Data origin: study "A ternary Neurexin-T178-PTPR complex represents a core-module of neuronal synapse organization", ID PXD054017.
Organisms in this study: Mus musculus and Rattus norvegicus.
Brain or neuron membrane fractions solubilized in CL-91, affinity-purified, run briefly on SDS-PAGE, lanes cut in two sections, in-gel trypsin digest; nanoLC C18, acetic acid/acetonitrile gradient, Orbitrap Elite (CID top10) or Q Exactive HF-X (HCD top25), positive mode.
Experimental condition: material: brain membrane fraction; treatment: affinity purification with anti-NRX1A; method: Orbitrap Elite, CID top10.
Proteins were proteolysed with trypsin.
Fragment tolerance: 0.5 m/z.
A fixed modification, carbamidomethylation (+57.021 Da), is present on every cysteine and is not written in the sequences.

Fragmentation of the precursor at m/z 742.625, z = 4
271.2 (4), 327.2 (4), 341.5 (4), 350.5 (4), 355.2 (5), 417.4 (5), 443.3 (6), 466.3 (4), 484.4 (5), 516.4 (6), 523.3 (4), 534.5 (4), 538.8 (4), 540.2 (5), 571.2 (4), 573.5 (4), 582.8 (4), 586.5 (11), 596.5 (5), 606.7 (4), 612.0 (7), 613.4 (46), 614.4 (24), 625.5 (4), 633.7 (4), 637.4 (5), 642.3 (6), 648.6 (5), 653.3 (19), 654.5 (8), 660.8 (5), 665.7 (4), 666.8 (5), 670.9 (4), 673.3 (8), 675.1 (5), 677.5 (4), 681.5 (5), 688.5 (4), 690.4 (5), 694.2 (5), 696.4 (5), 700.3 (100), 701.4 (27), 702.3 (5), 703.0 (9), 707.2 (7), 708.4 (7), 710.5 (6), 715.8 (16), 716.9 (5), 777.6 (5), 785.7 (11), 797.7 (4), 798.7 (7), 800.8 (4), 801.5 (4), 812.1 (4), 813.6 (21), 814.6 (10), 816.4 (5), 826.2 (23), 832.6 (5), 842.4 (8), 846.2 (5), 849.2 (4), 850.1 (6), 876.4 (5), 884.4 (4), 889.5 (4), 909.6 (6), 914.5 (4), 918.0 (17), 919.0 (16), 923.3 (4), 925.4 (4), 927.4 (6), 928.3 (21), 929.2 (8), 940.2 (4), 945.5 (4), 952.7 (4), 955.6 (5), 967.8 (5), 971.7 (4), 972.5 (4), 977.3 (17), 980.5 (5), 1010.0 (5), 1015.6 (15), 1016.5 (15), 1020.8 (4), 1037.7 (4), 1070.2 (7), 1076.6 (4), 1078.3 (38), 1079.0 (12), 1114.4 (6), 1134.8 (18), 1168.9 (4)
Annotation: y7 700.3 | y6 613.4 | b21++ 1078.3 | y7 isotope 701.4 | y6 isotope 614.4 | y9 928.3 | y8 813.6 | b6 653.3 | b22++ 1134.8 | b19++ 977.3 | y10 1015.6 | y8 isotope 814.6 | b6 isotope 654.5 | y9 isotope 929.2 | y5 516.4 | b5 540.2
Best match: ARPSQLPEQSSSAQQNGSVSDISPVQAAK
How sure: 99%
Modifications: none
Elemental formula: C122H203N39O47
Calculated monoisotopic mass: 2966.4694 Da